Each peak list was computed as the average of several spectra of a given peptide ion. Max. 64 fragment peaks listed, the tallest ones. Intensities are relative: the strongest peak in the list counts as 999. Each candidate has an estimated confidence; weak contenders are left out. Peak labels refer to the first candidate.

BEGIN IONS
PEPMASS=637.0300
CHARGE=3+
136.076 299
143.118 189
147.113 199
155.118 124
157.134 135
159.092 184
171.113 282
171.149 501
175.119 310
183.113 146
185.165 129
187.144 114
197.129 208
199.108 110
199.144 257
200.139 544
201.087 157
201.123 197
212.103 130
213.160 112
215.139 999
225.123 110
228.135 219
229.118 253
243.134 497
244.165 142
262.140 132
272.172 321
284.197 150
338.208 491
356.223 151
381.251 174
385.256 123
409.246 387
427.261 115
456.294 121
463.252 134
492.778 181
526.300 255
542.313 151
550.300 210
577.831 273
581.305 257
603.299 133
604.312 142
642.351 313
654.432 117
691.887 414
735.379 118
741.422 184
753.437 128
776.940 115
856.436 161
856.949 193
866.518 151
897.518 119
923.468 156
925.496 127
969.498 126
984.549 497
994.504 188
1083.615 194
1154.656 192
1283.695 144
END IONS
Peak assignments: 175.119 [y1], 272.172 [y2], 385.256 [y3], 456.294 [y4], 243.134 [b2], 356.223 [b3], 225.123 [b2-H2O], 338.208 [b3-H2O], 409.246 [b4-H2O], 215.139 [a2], 284.197 [int. LAV]
Peptide: EILAVVEAVSNEK[+71.0371]ALPR
Estimated probability: 90%
Modified residues: propionamide on K13
Formula: C84H145N23O27
Calculated monoisotopic mass: 1908.0680 Da
Matched intensity: 26%
Bond coverage: 6 of 16
Protein: Transcription termination/antitermination protein NusA (nusA, P0AFF6)
Position in protein: 4-20
Residues the ladder does not order: E1-I2, A4-K13

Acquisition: Sampled organism(s): Escherichia coli. The spectra were recorded with HCD fragmentation.